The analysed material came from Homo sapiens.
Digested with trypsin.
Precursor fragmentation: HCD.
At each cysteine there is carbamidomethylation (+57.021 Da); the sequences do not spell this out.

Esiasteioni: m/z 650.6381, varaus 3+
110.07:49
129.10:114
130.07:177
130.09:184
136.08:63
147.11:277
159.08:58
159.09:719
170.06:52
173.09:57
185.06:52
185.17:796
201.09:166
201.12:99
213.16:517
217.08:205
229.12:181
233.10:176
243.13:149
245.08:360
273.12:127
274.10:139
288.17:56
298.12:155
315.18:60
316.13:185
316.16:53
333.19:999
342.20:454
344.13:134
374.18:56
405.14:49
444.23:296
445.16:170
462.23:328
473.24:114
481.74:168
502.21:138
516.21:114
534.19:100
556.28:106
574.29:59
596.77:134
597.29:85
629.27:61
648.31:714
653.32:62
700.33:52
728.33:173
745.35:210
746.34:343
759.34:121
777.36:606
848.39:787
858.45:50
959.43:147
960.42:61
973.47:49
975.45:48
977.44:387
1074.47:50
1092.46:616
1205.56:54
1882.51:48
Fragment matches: 129.10 is y1-H2O+; 130.09 is y1-NH3+; 147.11 is y1+; 159.09 is imm W; 173.09 is EA-CO internal; 185.17 is a2+; 201.09 is EA internal; 201.12 is ID-CO internal; 213.16 is b2+; 217.08 is DE-CO internal; 229.12 is ID internal; 233.10 is MT internal; 243.13 is LE internal; 245.08 is DE internal; 273.12 is TGN internal; 298.12 is EW-H2O internal; 315.18 is y2-H2O+; 316.13 is EW internal; 316.16 is y2-NH3+; 333.19 is y2+; 342.20 is b3+; 374.18 is LEM internal; 444.23 is y3-H2O+; 462.23 is y3+; 473.24 is b4+; 516.21 is EAEW internal; 556.28 is b5-H2O+; 574.29 is b5+; 648.31 is y4+; 728.33 is b7-NH3+; 745.35 is b7+; 759.34 is y5-H2O+; 777.36 is y5+; 848.39 is y6+; 959.43 is y7-H2O+; 960.42 is y7-NH3+; 973.47 is b9+; 975.45 is precursor++; 977.44 is y7+; 1092.46 is y8+
Suggested sequence: VLEMTGNIDEAEWEWK
Probability: 99%
Mods: none
Intensity explained: 82%
Cleavages seen: 13 of 15
Taxon: Homo sapiens
Observed mass: 1948.892 Da